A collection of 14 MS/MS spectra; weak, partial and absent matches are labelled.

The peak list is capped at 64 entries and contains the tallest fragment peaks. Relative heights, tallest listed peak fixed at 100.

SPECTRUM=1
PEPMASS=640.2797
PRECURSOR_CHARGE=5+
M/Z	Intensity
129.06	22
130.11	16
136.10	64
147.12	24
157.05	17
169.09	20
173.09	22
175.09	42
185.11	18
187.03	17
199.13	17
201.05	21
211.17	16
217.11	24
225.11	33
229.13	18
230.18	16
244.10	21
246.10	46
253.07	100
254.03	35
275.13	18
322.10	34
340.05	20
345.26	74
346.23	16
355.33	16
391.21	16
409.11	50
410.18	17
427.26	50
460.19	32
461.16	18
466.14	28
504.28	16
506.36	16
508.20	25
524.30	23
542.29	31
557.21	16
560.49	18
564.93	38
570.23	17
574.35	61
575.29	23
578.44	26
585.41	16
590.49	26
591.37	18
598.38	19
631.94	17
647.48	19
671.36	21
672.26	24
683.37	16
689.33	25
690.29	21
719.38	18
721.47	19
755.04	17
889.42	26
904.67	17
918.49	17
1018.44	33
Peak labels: 136.10 imm(Y), 157.05 y1-H2O, 173.09 y3++, 175.09 y1, 225.11 a2, 229.13 y2-NH3, 246.10 y2, 253.07 b2, 322.10 b3-H2O, 340.05 b3, 345.26 y3, 409.11 b4-H2O or b11-H3PO4+++, 427.26 b4, 460.19 y4, 524.30 b5, 557.21 y5-NH3, 564.93 b16-H3PO4+++, 574.35 y5, 575.29 y5 M+1, 578.44 y10++, 671.36 b6 or y6-H2O, 672.26 y6-NH3, 689.33 y6, 755.04 b14-H3PO4++, 889.42 y8, 904.67 b17-H3PO4++, 1018.44 y9
Leading candidate: DHSSPFYS[Phospho]PSHNGLLADHHESLDNDVAR, probability 0.75; DHSSPFYSPS[Phospho]HNGLLADHHESLDNDVAR, probability 0.20
The fragments leave the site open.
Protein's organism: Mus musculus

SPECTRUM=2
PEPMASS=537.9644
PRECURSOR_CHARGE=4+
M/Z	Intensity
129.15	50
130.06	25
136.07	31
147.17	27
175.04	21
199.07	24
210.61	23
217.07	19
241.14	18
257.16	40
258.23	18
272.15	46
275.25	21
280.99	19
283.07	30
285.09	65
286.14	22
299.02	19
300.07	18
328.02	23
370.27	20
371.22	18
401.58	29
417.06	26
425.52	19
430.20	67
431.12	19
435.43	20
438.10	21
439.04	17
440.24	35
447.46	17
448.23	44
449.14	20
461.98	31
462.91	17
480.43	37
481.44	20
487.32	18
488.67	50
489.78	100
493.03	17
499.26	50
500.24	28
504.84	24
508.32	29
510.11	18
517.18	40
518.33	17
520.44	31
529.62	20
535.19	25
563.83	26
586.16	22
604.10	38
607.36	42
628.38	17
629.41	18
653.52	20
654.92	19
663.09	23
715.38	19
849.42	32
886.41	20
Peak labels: 129.15 y1-H2O, 136.07 imm(Y), 147.17 y1, 257.16 a2 or y2-H2O, 275.25 y2, 285.09 b2, 430.20 b3-H2O, 431.12 b3-H2O M+1, 438.10 y10+++, 448.23 b3, 499.26 y4, 508.32 y8++, 510.11 y12+++, 517.18 b4-H2O, 518.33 b4-H2O M+1, 535.19 b4, 607.36 y10-H3PO4++, 628.38 y5, 715.38 y12-H3PO4++, 886.41 y7
Leading candidate: HFYSSSES[Phospho]EEEEESHKK, probability 0.55; HFYSSSESEEEEES[Phospho]HKK, probability 0.35; HFYSSS[Phospho]ESEEEEESHKK, probability 0.05
The fragments leave the site open.
Protein's organism: Mus musculus

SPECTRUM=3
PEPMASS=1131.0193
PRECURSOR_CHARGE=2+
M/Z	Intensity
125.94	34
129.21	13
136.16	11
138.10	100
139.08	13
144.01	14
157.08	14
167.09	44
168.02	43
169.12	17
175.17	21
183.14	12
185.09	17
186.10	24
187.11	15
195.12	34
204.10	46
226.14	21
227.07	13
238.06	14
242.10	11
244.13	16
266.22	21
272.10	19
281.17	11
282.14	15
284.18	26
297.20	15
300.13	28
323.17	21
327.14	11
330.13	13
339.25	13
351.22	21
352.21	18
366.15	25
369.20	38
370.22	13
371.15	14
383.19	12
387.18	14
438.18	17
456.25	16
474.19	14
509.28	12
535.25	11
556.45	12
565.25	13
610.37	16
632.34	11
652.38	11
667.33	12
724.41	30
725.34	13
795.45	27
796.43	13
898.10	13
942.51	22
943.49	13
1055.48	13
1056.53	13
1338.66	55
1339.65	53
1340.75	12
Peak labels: none made
Leading candidate: none found

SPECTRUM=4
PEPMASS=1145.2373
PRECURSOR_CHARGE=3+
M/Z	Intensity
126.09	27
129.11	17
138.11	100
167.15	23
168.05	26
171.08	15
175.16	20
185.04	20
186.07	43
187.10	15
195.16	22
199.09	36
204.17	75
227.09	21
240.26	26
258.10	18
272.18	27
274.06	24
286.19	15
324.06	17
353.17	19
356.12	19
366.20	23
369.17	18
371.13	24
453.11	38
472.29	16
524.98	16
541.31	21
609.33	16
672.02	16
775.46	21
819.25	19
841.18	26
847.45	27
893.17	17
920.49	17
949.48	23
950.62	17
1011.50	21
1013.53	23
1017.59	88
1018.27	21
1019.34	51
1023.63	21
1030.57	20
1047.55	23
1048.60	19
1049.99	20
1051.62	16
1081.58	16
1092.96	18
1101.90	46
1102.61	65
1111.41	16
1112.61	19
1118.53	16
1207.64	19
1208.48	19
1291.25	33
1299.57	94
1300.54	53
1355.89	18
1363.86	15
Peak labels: none made
Leading candidate: no reliable match

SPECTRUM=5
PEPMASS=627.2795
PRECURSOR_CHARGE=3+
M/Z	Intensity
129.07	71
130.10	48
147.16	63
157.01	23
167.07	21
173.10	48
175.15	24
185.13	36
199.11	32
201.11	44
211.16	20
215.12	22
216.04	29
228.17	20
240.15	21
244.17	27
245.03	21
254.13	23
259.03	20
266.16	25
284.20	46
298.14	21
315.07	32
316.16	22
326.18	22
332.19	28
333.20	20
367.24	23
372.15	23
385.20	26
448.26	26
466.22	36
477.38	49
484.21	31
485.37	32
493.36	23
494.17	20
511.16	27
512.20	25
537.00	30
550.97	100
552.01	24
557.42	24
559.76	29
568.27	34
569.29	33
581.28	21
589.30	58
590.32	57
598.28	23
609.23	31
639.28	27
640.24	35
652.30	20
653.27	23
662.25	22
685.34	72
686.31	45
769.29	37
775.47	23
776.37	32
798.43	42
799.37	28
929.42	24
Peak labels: 147.16 y1, 199.11 b2-NH3, 216.04 b2, 266.16 y2-H2O, 284.20 y2, 372.15 y10+++, 484.21 y4, 557.42 y10++, 581.28 y5-NH3, 589.30 b11-H2O++, 598.28 y5, 652.30 a6, 662.25 b6-H2O, 685.34 y6, 798.43 y7, 929.42 y8
Leading candidate: TNS[Phospho]PSISPSMLSNAEHK, probability 0.75; TNSPSIS[Phospho]PSMLSNAEHK, probability 0.15; TNSPS[Phospho]ISPSMLSNAEHK, probability 0.10
The fragments leave the site open.
Protein's organism: Mus musculus

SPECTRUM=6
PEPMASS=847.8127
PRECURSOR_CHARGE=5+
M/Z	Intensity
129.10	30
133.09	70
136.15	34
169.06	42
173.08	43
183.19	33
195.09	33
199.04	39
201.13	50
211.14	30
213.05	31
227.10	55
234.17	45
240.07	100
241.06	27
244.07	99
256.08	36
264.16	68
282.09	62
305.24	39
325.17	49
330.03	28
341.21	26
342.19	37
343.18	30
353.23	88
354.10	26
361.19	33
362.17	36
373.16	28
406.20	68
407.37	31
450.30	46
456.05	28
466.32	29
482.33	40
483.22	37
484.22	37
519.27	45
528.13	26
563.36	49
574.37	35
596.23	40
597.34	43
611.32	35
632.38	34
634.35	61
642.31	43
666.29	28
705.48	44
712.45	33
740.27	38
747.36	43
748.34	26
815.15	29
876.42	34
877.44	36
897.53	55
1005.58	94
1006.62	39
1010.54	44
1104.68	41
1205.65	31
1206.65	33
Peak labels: none made
Leading candidate: not identified

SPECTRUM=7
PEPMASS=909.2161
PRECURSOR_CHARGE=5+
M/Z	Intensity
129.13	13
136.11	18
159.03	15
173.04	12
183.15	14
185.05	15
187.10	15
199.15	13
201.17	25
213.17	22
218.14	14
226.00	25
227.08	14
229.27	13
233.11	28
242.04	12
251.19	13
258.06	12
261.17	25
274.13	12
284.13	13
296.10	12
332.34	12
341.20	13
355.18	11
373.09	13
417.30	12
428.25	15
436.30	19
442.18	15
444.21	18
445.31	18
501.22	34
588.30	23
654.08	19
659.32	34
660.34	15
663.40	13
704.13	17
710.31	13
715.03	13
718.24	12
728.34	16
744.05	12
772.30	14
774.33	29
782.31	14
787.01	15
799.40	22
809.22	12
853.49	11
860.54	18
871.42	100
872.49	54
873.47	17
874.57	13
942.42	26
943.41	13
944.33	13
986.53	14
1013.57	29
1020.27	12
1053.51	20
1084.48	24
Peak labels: none made
Leading candidate: unidentified

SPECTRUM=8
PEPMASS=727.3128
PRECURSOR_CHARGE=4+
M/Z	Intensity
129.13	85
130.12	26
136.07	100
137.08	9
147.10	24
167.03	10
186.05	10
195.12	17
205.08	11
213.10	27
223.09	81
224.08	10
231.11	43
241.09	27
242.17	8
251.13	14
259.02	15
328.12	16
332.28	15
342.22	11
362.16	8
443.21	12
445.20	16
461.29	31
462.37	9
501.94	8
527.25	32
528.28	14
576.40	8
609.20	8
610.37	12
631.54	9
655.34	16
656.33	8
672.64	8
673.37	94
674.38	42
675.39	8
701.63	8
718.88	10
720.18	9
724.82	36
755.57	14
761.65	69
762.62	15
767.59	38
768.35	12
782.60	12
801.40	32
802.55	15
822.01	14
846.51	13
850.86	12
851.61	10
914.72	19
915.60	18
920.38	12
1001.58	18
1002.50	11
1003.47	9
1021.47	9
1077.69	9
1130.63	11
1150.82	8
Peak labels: 129.13 y1-H2O, 136.07 imm(Y), 147.10 y1, 231.11 a2, 241.09 b2-H2O, 259.02 b2, 328.12 b3-H3PO4, 332.28 y3, 461.29 y4, 462.37 y4 M+1, 576.40 y5, 631.54 y11++, 655.34 y6-H2O, 673.37 y6, 674.38 y6 M+1, 701.63 y19+++, 801.40 y7, 802.55 y7 M+1, 846.51 y15++, 1001.58 y9, 1002.50 y9 M+1, 1130.63 y10
Leading candidate: EES[Phospho]YESSGEHESLTMESLKPDEGKK, probability 0.25; EESYES[Phospho]SGEHESLTMESLKPDEGKK, probability 0.25; EESYESS[Phospho]GEHESLTMESLKPDEGKK, probability 0.15; EESYESSGEHESLT[Phospho]MESLKPDEGKK, probability 0.15; anything else, probability 0.20
The fragments leave the site open.
Protein's organism: Mus musculus

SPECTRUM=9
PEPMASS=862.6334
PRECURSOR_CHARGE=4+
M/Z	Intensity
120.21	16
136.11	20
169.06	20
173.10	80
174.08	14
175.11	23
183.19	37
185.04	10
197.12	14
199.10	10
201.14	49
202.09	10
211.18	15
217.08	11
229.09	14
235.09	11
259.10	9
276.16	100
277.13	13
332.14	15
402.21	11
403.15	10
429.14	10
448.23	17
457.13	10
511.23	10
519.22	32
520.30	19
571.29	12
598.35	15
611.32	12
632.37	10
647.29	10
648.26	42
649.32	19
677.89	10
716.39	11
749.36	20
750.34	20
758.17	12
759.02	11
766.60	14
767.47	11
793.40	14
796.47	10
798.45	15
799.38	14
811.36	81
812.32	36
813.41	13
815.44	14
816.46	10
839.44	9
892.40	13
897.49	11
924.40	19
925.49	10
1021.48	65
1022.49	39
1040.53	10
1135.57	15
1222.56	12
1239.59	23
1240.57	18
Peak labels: none made
Leading candidate: unassigned

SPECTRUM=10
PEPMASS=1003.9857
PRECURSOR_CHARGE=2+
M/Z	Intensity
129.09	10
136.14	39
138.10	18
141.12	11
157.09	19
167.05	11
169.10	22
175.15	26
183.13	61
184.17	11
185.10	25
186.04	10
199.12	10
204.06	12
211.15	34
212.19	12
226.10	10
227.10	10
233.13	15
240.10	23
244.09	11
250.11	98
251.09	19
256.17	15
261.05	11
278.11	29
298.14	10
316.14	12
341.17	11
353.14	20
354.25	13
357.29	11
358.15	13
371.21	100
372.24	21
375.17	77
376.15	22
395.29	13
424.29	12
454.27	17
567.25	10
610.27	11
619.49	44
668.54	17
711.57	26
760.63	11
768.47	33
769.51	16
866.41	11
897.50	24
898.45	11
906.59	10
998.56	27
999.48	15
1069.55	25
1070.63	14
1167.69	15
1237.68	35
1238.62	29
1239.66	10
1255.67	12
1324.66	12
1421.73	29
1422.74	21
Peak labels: 136.14 imm(Y), 157.09 y1-H2O, 175.15 y1, 250.11 a2, 256.17 y2-H2O, 261.05 b2-NH3, 278.11 b2, 358.15 b3-NH3, 371.21 y3, 372.24 y3 M+1, 375.17 b3, 376.15 b3 M+1, 454.27 y4-H3PO4, 567.25 b5-H2O or y5-H3PO4, 619.49 y13-H3PO4++, 668.54 y13++, 711.57 y15-H3PO4++ or y7-H3PO4, 760.63 y15++, 768.47 y8-H3PO4, 866.41 y8, 897.50 y9-H3PO4, 898.45 y9-H3PO4 M+1, 998.56 y10-H3PO4, 999.48 y10-H3PO4 M+1, 1069.55 y11-H3PO4, 1070.63 y11-H3PO4 M+1, 1167.69 y11, 1237.68 y13-H3PO4, 1255.67 b13, 1324.66 y14-H3PO4 or b14-H2O, 1421.73 y15-H3PO4
Leading candidate: NYPLPSPAATEGGSLT[Phospho]PVR, probability 0.98
Calculated monoisotopic mass: 2005.9510 Da
Protein's organism: Mus musculus

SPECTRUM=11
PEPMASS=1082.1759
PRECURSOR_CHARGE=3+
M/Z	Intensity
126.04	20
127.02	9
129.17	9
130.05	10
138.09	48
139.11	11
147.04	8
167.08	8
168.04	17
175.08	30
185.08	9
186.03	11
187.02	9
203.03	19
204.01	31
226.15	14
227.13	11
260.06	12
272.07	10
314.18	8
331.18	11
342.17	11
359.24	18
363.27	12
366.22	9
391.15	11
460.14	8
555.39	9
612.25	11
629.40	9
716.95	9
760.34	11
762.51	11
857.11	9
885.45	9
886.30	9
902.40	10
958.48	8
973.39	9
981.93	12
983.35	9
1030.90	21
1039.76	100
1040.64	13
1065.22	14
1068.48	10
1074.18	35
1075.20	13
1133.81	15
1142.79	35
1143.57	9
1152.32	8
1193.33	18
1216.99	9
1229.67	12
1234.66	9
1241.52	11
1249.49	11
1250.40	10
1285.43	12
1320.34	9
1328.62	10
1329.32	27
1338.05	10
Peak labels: none made
Leading candidate: no peptide assigned

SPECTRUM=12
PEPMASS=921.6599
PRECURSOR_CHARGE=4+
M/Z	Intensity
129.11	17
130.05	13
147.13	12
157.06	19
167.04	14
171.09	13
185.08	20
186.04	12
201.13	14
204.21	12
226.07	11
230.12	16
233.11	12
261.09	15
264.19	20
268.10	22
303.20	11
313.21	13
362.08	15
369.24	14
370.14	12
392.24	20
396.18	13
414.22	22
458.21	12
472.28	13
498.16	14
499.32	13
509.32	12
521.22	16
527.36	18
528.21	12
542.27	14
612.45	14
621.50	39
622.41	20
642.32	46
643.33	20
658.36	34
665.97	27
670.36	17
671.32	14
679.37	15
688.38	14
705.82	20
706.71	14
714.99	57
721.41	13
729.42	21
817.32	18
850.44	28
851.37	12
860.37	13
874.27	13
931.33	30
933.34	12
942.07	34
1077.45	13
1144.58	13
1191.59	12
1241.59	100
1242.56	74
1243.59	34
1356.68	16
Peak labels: none made
Leading candidate: no peptide assigned

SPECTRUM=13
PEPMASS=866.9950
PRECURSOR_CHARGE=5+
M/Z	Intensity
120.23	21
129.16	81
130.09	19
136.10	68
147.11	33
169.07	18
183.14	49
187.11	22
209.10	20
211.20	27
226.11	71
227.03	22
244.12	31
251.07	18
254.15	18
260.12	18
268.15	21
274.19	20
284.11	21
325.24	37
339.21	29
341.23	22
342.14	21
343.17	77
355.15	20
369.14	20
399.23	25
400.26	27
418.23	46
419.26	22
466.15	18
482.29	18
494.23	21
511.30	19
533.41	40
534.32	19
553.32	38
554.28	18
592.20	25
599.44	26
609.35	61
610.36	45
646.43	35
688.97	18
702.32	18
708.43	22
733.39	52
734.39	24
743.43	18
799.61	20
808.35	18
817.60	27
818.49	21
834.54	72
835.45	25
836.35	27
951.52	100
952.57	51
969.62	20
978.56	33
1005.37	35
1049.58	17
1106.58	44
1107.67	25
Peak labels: none made
Leading candidate: not identified

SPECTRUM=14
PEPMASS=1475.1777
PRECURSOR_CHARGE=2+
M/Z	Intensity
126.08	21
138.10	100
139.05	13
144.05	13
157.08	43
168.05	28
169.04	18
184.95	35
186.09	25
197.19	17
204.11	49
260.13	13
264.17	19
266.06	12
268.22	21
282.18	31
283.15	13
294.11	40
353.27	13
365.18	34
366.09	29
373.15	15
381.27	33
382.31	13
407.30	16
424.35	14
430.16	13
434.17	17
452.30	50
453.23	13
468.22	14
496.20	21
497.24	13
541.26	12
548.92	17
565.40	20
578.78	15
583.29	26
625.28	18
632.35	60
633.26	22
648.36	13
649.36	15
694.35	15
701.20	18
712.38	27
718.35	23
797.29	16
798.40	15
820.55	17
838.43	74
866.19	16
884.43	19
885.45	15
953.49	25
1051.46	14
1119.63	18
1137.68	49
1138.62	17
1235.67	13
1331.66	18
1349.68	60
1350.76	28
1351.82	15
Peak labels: none made
Leading candidate: none found

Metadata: The sample derives from Mus musculus. The instrument was Orbitrap Fusion Lumos. Fragments were measured at unit resolution, so match them within 0.5 m/z.